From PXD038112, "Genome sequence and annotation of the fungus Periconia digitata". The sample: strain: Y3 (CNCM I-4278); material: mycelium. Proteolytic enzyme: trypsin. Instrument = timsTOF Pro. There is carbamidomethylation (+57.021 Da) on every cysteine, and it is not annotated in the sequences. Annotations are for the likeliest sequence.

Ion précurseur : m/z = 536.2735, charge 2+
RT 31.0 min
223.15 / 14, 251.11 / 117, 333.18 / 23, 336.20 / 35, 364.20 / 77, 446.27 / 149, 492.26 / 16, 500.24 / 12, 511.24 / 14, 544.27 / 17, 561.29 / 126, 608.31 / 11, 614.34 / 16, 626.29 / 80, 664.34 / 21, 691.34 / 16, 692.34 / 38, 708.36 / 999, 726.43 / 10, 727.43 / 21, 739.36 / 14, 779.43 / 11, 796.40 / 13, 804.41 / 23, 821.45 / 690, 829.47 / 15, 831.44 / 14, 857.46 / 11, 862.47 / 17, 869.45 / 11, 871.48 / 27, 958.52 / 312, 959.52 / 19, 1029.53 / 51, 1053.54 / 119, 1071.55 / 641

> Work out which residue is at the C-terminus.
That is arginine (R).

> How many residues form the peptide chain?
The peptide has 9 residues.

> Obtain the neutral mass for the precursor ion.
The calculation (m/z − 1.00728) × 2 returns 1070.532 Da.

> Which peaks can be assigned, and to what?
333.18 -> y(3); 446.27 -> y(4); 561.29 -> y(5); 708.36 -> y(6); 821.45 -> y(7); 251.11 -> b(2); 364.20 -> b(3); 626.29 -> b(5); 739.36 -> b(6); 796.40 -> b(7); 544.27 -> y(5)-NH3; 691.34 -> y(6)-NH3; 804.41 -> y(7)-NH3; 336.20 -> a(3); 1071.55 -> p

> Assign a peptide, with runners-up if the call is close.
(ac)-AHIFDIGTR
Confidence: 99%

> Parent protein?
Myosin-2 (PDIGIT_LOCUS6387, A0A9W4XIM7), residues 2 to 10.

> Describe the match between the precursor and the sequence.
The calculated m/z is 536.2827, so the error is -17.2 ppm.

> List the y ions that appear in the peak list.
y3, y4, y5, y6 and y7.